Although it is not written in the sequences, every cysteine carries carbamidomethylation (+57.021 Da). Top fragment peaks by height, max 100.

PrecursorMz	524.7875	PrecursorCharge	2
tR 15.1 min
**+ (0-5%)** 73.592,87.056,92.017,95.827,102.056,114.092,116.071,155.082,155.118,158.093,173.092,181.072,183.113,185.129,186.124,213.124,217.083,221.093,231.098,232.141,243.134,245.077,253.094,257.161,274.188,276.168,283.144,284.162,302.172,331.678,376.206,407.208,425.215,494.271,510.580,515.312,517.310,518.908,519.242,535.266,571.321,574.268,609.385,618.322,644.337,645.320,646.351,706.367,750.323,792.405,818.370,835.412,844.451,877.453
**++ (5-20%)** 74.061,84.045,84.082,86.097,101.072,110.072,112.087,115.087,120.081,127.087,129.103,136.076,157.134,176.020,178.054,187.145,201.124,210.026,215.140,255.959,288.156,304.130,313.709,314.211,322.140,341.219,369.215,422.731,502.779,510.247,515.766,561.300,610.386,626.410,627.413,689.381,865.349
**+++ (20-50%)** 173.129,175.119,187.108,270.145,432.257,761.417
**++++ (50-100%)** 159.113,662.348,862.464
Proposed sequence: SVTVTEGTVR
How sure: 0.99
Modified residues: none
Calculated monoisotopic mass: 1047.5560 Da
Error: +4.2 ppm
Matched intensity: 59%
Backbone bonds with an ion: 7 of 9
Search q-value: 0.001
Protein match: Glucoamylase (NITINOP_0669, A0A0S4KMG9)
Taxon: Candidatus Nitrospira
Neutral mass: 1047.560 Da
Stretches of unproven order: S1-V2, G7-T8
Assigned peaks: T immonium (74.061) | E-18 immonium (84.045) | E immonium (102.056) | R-17 immonium (112.087) | y1-17 (158.093) | a2 (159.113) | internal VT-28 (173.129) | y1 (175.119) | internal VT-18 (183.113) | b2 (187.108) | internal VT (201.124) | internal TE (231.098) | y2-17 (257.161) | b3-18 (270.145) | y2 (274.188) | internal TVT-18 (284.162) | b3 (288.156) | internal TVT (302.172) | y6^2+ (331.678) | b4-18 (369.215) | y8-18^2+ (422.731) | y4 (432.257) | y5 (561.300) | y6-18 (644.337) | y6-17 (645.320) | y6 (662.348) | y7 (761.417) | y8-18 (844.451) | y8 (862.464)

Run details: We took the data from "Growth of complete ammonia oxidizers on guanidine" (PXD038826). The sample originates from Candidatus Nitrospira inopinata. The protease used was trypsin. Instrument: Q Exactive HF (fragmentation by HCD).